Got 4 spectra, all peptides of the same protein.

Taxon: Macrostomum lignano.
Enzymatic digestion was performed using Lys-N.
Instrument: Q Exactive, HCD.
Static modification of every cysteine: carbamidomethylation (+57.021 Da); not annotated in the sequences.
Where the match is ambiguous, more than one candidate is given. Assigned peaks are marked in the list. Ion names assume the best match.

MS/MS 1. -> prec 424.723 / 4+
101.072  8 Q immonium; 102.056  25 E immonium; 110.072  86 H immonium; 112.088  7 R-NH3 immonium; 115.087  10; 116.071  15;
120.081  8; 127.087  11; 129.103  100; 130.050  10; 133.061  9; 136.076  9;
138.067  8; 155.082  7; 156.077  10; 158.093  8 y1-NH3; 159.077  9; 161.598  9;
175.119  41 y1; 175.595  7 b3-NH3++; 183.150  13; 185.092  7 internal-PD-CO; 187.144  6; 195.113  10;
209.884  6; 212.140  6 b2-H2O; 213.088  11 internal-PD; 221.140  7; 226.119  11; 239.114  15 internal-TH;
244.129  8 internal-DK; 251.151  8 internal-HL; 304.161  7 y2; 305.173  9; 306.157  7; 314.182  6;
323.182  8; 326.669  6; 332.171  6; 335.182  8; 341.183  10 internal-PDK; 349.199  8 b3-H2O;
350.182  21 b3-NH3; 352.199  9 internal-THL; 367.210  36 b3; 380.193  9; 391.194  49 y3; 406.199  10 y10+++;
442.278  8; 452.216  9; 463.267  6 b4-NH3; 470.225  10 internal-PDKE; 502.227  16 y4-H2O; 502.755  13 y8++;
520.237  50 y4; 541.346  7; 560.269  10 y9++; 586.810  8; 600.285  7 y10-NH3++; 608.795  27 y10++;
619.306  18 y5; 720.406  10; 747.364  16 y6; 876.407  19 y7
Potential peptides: {"KTHLPDKEQVESER": "99%"}

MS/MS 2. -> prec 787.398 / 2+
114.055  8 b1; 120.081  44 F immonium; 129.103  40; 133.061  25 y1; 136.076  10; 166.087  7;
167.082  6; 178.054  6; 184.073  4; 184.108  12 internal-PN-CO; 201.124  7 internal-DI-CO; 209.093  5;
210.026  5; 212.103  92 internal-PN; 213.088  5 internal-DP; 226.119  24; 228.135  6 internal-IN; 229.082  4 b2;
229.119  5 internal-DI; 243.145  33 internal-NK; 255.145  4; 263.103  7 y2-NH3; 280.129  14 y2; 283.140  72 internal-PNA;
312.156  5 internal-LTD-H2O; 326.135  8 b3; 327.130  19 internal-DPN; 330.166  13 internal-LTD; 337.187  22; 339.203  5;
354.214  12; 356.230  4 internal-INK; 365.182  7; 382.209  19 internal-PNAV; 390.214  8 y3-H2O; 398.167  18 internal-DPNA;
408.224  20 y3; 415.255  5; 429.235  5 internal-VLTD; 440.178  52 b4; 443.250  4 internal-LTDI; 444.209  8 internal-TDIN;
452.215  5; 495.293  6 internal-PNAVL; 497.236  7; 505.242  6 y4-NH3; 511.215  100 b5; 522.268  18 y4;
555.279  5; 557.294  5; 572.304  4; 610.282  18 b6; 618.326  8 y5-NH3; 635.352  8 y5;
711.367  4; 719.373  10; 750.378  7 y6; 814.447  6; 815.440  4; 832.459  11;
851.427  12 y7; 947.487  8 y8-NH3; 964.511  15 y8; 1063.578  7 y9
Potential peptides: {"[+42.0106]-ADPNAVLTDINKFN": "99%"}

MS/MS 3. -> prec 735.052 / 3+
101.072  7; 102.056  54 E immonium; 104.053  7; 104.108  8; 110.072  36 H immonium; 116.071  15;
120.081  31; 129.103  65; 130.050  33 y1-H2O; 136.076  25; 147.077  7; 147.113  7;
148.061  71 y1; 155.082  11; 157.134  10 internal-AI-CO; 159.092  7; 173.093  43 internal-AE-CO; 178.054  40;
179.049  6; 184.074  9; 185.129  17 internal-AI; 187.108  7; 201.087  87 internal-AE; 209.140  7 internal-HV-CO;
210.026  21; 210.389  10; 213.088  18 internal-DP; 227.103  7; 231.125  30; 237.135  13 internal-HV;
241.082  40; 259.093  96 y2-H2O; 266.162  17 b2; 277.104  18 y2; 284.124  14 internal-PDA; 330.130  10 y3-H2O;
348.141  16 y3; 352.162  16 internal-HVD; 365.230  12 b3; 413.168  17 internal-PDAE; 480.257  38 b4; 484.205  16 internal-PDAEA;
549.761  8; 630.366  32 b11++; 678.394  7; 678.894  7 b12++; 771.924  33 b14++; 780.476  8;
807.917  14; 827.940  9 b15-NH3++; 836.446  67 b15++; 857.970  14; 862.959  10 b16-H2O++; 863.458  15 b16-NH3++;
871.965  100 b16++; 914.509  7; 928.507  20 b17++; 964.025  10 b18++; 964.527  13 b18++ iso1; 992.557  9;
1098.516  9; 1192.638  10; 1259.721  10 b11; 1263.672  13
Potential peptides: {"KHVDPLVRNSLPDAEAIAEE": "99%"}

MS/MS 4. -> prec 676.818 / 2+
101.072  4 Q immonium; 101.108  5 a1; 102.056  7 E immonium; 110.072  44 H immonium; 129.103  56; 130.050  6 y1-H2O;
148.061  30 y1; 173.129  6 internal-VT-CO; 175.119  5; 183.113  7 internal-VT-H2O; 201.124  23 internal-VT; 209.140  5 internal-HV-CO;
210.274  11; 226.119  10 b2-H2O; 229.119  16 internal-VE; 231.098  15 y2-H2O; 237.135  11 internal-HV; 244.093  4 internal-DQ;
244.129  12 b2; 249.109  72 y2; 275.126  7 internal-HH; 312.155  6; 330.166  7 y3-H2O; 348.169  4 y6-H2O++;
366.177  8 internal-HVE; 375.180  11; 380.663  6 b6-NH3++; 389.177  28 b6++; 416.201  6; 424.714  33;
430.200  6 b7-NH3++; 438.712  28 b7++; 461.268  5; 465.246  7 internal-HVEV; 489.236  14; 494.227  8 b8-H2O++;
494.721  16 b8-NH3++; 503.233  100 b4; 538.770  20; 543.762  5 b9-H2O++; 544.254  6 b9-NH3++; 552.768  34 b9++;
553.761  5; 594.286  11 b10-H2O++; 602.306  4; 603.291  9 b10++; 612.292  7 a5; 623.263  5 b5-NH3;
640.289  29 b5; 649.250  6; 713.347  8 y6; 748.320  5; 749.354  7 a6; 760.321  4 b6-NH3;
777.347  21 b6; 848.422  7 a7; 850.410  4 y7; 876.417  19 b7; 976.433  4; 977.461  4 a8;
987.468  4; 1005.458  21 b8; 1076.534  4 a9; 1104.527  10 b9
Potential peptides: {"KDQMHHVEVTE": "99%"}

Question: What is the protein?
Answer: Thymosin beta (BOX15_Mlig018236g1, A0A267EH22).

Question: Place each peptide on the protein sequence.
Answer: ADPNAVLTDINKFN (2-15), KDQMHHVEVTE (16-26), KTHLPDKEQVESER (27-40), KHVDPLVRNSLPDAEAIAEE (92-111).

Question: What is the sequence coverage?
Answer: The sequence coverage is 59 of 118 residues, equal to 50%.